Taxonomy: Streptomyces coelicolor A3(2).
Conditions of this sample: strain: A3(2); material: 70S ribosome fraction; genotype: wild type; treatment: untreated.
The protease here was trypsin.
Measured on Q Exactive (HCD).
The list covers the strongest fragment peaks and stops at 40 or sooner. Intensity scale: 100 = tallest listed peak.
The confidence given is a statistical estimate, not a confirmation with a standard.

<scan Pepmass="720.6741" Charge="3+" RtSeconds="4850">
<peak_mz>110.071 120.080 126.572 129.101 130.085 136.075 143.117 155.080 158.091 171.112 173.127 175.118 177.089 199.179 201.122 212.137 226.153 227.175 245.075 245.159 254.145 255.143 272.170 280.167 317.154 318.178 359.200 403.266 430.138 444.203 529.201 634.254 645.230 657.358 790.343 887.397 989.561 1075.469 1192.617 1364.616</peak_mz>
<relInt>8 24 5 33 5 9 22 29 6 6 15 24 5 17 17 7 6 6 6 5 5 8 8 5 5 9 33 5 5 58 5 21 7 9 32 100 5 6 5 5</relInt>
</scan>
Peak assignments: 175.12 [y1] | 272.17 [y2] | 359.20 [y3] | 634.25 [y5] | 790.34 [y7] | 887.40 [y8] | 444.20 [y8^2] | 227.18 [b2] | 1075.47 [b10] | 158.09 [y1-17] | 255.14 [y2-17] | 199.18 [a2] | 143.12 [int. IG-28] | 155.08 [int. PG] | 171.11 [int. IG] | 245.08 [int. DE] | 254.15 [int. VPG] | 318.18 [int. IGF] | 529.20 [int. PGVC(+57.02)D] | 120.08 [immonium F]
Putative peptide: LIGFLGDDEDVVPGVC(+57.02)DSPR (confidence 0.90)
Modified residues: carbamidomethylation on C16 | Calculated monoisotopic mass: 2159.0205 Da | Precursor mass error: -9.3 ppm | From protein: Glycine betaine transport ATP-binding protein (opuAA, Q9RJ80) | Residues: 334-353 | Taxon: Streptomyces coelicolor